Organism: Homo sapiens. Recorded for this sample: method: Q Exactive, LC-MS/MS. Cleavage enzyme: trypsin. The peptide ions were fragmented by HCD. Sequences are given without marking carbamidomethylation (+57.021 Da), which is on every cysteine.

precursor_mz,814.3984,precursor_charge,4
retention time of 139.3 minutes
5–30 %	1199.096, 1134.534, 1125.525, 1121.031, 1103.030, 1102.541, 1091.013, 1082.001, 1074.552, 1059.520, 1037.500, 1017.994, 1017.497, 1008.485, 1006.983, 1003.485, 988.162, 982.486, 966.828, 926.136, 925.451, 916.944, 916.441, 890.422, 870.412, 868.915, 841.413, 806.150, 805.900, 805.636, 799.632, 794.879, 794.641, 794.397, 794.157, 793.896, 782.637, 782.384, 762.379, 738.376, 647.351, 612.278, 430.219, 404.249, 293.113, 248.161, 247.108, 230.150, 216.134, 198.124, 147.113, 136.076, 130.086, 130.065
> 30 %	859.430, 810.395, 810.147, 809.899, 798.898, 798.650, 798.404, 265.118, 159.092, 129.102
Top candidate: EYWENLRIASGRPYNPSM(ox)SKPDGWGVTK
How sure: fairly confident
Chemical formula: C145H216N40O44S
Calculated mass: 3253.5615 Da
Mass error: +0.9 ppm
Bond coverage: 13 of 27
Protein: Betaine--homocysteine S-methyltransferase 1 (BHMT, Q93088)
Protein positions: 350-377
Organism: Homo sapiens
Precursor neutral mass: 3253.564 Da
Order taken from the database: E1-Y2, E4-R12, P13-N15, P16-S17, G23-W24, G25-V26
Ion assignments: y1-H2O (129.102); y1-NH3 (130.086); imm Y (136.076); y1 (147.113); imm W (159.092); int. SK-H2O (198.124); int. SK (216.134); y2-H2O (230.150); y2 (248.161); a2 (265.118); b2 (293.113); y4 (404.249); y8 2+ (430.219); int. PDGWGV (612.278); y6 (647.351); b12 2+ (738.376); y7 (762.379); p-CH4SO 4+ (798.404); p-CH4SO 4+ M+1 (798.650); p-CH4SO 4+ M+2 (798.898); p-H2O 4+ (809.899); p-NH3 4+ (810.147); p-NH3 4+ M+1 (810.395); y8-H2O (841.413); y8 (859.430); y16 2+ (890.422); b15-H2O 2+ (916.441); b15-NH3 2+ (916.944); b15 2+ (925.451); y25 3+ (926.136); y26 3+ (988.162); b17-H2O 2+ (1008.485); b17 2+ (1017.497); y10 (1074.552); b18-H2O 2+ (1082.001); b18 2+ (1091.013); b19-H2O 2+ (1125.525); b19 2+ (1134.534)